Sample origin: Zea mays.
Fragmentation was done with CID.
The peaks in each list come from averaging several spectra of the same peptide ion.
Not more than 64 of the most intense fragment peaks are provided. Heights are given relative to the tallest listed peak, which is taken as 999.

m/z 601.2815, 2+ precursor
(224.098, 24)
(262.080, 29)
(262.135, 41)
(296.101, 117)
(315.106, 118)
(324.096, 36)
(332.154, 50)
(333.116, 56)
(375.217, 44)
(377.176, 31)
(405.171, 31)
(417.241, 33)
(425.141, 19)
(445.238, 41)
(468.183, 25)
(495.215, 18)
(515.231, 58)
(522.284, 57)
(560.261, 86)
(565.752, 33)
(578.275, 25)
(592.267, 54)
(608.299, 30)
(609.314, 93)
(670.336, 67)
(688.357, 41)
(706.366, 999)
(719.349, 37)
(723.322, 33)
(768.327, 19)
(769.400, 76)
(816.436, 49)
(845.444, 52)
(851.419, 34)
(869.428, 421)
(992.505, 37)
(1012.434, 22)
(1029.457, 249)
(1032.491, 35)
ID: ATC(cam)YPSFIDK
Confidence: 99%
Alternatives: none close
Monoisotopic mass: 1200.5485 Da | Order not fixed by the main ion series: D9-K10
Fragment ions: 262.080 = internal TC(cam); 262.135 = y(2); 296.101 = internal C(cam)Y-CO; 315.106 = b(3)-H2O; 324.096 = internal C(cam)Y; 332.154 = internal PSF; 333.116 = b(3); 375.217 = y(3); 425.141 = internal TC(cam)Y; 445.238 = internal PSFI; 495.215 = internal YPSF; 515.231 = y(8)^2; 522.284 = y(4); 560.261 = internal PSFID; 565.752 = y(9)^2; 592.267 = parent-H2O^2; 609.314 = y(5); 688.357 = y(6)-H2O; 706.366 = y(6); 851.419 = y(7)-H2O; 869.428 = y(7); 1012.434 = y(8)-NH3; 1029.457 = y(8)